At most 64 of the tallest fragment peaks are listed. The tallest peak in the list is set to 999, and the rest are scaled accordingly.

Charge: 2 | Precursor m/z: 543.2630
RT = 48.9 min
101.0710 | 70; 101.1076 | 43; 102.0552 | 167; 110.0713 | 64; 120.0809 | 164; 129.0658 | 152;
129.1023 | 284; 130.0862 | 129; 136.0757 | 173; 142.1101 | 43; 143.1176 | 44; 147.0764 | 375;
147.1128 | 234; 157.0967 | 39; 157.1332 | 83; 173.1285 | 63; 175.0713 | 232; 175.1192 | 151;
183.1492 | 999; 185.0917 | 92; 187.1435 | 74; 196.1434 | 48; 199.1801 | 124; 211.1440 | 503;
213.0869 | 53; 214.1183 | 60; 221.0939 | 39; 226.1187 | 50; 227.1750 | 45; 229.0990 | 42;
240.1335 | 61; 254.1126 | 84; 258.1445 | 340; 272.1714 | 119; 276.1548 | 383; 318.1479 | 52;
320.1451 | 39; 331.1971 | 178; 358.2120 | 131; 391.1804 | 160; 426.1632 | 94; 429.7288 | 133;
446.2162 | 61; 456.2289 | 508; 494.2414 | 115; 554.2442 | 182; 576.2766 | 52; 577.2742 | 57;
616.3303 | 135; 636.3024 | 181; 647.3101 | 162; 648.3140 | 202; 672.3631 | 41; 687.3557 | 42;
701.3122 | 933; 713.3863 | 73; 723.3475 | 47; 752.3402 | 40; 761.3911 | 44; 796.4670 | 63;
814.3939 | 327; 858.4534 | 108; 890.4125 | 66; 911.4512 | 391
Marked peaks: 147.1128: y1 +K, 276.1548: y2 +E, 391.1804: y3 +D, 554.2442: y4 +Y, 701.3122: y5 +F, 814.3939: y6 +I, 911.4512: y7 +P, 456.2289: y7^2, 175.0713: b2 +SS, 129.1023: y1-H2O, 130.0862: y1-NH3, 258.1445: y2-H2O, 254.1126: b3-H2O, 147.0764: a2, 157.0967: int(SP-CO), 183.1492: int(PI-CO), 185.0917: int(SP), 211.1440: int(PI), 358.2120: int(PIF), 426.1632: int(FYD), 636.3024: int(PIFYD), 101.1076: imm K, 102.0552: imm E, 120.0809: imm F, 136.0757: imm Y
Peptide call: SSPIFYDEK
Probability: 0.99
Modifications: none
Molecular formula: C50H72N10O17
Theoretical neutral mass: 1084.5077 Da
Precursor error: +3.5 ppm
Intensity explained: 70%
Bond coverage: 7 of 8
Organism: Marchantia polymorpha
Precursor neutral mass: 1084.511 Da
Order not shown by the fragments: none

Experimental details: The sample analysed here came from Marchantia polymorpha. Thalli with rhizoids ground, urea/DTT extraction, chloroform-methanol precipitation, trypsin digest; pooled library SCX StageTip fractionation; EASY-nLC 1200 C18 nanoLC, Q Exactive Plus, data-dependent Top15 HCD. Experimental condition: run type: fraction series; material: thallus with rhizoids; pooled conditions: Tak-1, Tak-2, Mpfer-1, Mpmri-1; extract: strong cation exchange fractionation; fraction: SCX fraction 5. Digestion: trypsin. Spectra were acquired by HCD fragmentation; the instrument was Q Exactive Plus.